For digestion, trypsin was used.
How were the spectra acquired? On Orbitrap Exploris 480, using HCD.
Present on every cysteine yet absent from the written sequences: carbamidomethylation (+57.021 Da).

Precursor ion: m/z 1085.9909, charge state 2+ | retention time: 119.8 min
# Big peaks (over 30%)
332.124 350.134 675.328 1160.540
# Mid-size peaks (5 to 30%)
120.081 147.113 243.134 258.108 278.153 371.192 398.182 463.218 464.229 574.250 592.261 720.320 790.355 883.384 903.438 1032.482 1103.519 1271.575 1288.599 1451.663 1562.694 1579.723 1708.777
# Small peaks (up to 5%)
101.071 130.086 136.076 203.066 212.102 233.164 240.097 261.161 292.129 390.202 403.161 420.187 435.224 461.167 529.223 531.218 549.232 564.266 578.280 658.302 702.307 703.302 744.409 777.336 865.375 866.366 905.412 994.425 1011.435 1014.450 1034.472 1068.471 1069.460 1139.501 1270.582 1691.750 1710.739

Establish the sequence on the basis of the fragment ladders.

The precursor ion at m/z 1085.9909 carries charge 2+, so its neutral mass is 2169.967 Da.

We read the y series from the C-terminus, starting from water plus a proton (19.018):
y1 147.113: +128.095 = K
y2 278.153: +131.040 = M
y3 464.229: +186.076 = W
y4 578.280: +114.051 = N
y5 675.328: +97.048 = P
y6 790.355: +115.027 = D
y7 903.438: +113.083 = L/I
y8 1032.482: +129.044 = E
y9 1103.519: +71.037 = A
y10 1160.540: +57.021 = G
y11 1288.599: +128.059 = Q
y12 1451.663: +163.064 = Y
y13 1579.723: +128.060 = Q
y14 1708.777: +129.054 = E
The last y ion falls 462.20 short of MH+, which corresponds to an open gap

From the N-terminus, the b series, with one proton (1.007) as its origin:
b2 203.066: +202.059 = possibly A + M, or D + S (order not shown)
b3 350.134: +147.068 = F
b4 463.218: +113.084 = L/I
b5 592.261: +129.043 = E
b6 720.320: +128.059 = Q
b7 883.384: +163.064 = Y
b8 1011.435: +128.051 = Q
b9 1068.471: +57.036 = G
b10 1139.501: +71.030 = A

These singly charged ions give only part of the sequence: {202.059}FLEQYQGAELDPNWMK. L = Leu or Ile.

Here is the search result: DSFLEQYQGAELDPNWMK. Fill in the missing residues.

The gap of 202.059 is DS, calculated 202.059.
Its calculated mass is 2169.968 Da, and the precursor gives 2169.967.

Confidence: 0.99
What each peak is:
y5 675.33
y10 1160.54
b3-H2O 332.12
b3 350.13
y12 1451.66
immonium F 120.08
y6 790.36
y11 1288.60
b4 463.22
b7 883.38
y11-NH3 1271.58
y8 1032.48
b5 592.26
y7 903.44
y3 464.23
y13 1579.72
y2 278.15
b6 720.32
y9 1103.52
y14 1708.78
int(LE) 243.13
int(LEQ) 371.19
y13-NH3 1562.69
b5-H2O 574.25
y1 147.11
int(PNW) 398.18
int(EQ) 258.11
b6-H2O 702.31
b7-H2O 865.38
y5-NH3 658.30
b8 1011.44
int(QY) 292.13
b9 1068.47
int(FL) 261.16
int(FLE) 390.20
y11-H2O 1270.58
int(PNWM) 529.22
int(QYQ) 420.19
a5 564.27
b10 1139.50
int(PN) 212.10
immonium Q 101.07
int(FL-CO) 233.16
y4 578.28
a4 435.22
immonium Y 136.08
b2 203.07
y14-NH3 1691.75
y1-NH3 130.09
int(EQYQ) 549.23
int(EQ-H2O) 240.10